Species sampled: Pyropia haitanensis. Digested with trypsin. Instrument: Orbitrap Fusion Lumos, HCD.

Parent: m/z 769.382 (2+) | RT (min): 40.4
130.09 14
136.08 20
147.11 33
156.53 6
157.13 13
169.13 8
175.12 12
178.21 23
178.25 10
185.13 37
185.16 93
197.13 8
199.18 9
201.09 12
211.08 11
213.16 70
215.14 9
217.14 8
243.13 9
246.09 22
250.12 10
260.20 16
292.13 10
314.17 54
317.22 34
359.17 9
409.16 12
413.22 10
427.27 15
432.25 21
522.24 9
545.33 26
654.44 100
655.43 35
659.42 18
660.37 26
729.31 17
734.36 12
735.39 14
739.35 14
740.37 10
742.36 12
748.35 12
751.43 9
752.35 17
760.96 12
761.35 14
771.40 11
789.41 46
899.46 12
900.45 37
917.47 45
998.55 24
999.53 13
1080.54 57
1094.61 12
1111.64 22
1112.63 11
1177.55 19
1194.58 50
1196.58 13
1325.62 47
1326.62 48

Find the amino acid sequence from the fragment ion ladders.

The precursor at m/z 769.382, charge 2+, has a neutral mass of 1536.749 Da.

y-ion ladder, read starting at the C-terminus, from H2O plus a proton (19.018):
y1 147.11: +128.09 = K
y2 260.20: +113.09 = L/I
y3 317.22: +57.02 = G
y4 432.25: +115.03 = D
y5 545.33: +113.08 = L/I
y6 660.37: +115.04 = D
y7 789.41: +129.04 = E
y8 917.47: +128.06 = Q
y9 1080.54: +163.07 = Y
y10 1194.58: +114.04 = N
y11 1325.62: +131.04 = M
From the last y ion to the whole peptide (MH+): 212.14 = a gap (could be L/I + V, in either order)

Sequence with mass gaps: {212.14}MNYQEDLDGLK. Each L may be isoleucine.

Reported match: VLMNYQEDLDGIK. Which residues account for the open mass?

212.14 Da is VL, whose residues add up to 212.152.
Total: 1536.749 Da calculated, 1536.749 Da from the precursor.

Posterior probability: 99%
Annotation: 130.09 -> y1-NH3 | 136.08 -> imm(Y) | 147.11 -> y1 | 185.16 -> a2 | 213.16 -> b2 | 246.09 -> int MN | 260.20 -> y2 | 292.13 -> int YQ | 317.22 -> y3 | 432.25 -> y4 | 545.33 -> y5 | 660.37 -> y6 | 771.40 -> y7-H2O | 789.41 -> y7 | 899.46 -> y8-H2O | 900.45 -> y8-NH3 | 917.47 -> y8 | 1080.54 -> y9 | 1177.55 -> y10-NH3 | 1194.58 -> y10 | 1325.62 -> y11 | 1326.62 -> y11 iso1